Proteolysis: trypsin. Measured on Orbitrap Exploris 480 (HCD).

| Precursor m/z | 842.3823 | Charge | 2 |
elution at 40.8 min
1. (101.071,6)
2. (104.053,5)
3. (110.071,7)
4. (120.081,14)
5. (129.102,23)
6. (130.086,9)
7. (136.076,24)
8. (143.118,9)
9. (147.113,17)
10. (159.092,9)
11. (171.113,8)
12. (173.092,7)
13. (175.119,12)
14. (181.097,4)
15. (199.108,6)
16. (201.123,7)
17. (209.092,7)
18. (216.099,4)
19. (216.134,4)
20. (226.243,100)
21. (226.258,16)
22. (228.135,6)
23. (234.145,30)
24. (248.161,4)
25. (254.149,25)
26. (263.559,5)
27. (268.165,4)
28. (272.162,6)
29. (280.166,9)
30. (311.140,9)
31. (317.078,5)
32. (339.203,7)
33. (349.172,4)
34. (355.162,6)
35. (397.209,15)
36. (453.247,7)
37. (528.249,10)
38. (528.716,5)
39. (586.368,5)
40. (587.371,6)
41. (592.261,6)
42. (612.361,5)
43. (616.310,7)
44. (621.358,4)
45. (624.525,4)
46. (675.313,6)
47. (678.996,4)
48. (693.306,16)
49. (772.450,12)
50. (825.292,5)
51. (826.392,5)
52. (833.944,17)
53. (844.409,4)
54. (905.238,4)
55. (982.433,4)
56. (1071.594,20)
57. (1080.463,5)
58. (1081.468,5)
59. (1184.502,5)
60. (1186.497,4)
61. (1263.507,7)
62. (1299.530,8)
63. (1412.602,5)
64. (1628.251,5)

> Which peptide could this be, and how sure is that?
- ATVLDSDGSYFMYSK (secure, 99%)

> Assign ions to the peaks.
147.113 -> y1, 234.145 -> y2, 397.209 -> y3, 528.249 -> y4, 675.313 -> y5, 982.433 -> y8, 1184.502 -> y10, 1299.530 -> y11, 1412.602 -> y12, 173.092 -> b2, 272.162 -> b3, 129.102 -> y1-H2O, 130.086 -> y1-NH3, 216.134 -> y2-H2O, 254.149 -> b3-H2O, 104.053 -> Imm-M, 120.081 -> Imm-F, 136.076 -> Imm-Y

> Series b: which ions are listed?
b2 and b3.

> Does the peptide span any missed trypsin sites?
Count: 0.

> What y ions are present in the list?
y1, y2, y3, y4, y5, y8, y10, y11 and y12.